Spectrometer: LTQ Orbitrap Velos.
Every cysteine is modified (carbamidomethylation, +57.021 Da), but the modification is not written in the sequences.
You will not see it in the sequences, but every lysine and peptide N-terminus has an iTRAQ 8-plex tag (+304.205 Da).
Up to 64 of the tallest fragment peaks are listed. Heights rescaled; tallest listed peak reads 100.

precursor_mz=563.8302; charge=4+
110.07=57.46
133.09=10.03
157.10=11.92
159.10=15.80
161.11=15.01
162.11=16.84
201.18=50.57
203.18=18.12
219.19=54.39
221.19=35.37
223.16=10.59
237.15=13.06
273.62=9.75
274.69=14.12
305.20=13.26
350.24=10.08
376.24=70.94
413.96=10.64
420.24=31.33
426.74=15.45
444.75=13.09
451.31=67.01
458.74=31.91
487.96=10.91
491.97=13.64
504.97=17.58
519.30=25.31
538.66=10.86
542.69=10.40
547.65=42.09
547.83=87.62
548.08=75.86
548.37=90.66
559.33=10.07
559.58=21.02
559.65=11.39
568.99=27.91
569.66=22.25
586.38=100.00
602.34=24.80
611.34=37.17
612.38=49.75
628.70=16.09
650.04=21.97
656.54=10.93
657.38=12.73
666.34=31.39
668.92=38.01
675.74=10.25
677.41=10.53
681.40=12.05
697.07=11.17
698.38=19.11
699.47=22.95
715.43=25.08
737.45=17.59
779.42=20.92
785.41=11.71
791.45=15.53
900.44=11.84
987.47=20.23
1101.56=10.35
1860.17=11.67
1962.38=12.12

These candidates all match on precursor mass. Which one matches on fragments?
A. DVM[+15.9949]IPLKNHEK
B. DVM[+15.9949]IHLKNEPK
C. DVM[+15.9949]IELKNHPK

B: DVM[+15.9949]IHLKNEPK. The matched b and y ions number 7 for A, 16 for B and 10 for C.

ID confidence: very high
Fragment assignments: 451.31 = y_1; 548.37 = y_2; 274.69 = y_2^2; 677.41 = y_3; 791.45 = y_4; 612.38 = y_5^2; 668.92 = y_6^2; 737.45 = y_7^2; 491.97 = y_7^3; 420.24 = b_1; 519.30 = b_2; 666.34 = b_3; 779.42 = b_4; 458.74 = b_5^2; 487.96 = b_7^3; 568.99 = b_9^3; 602.34 = b_3-CH4SO; 715.43 = b_4-CH4SO; 547.83 = p-CH4SO^4; 559.33 = p-H2O^4; 559.58 = p-NH3^4; 110.07 = imm H; 548.08 = p-CH4SO^4 M+1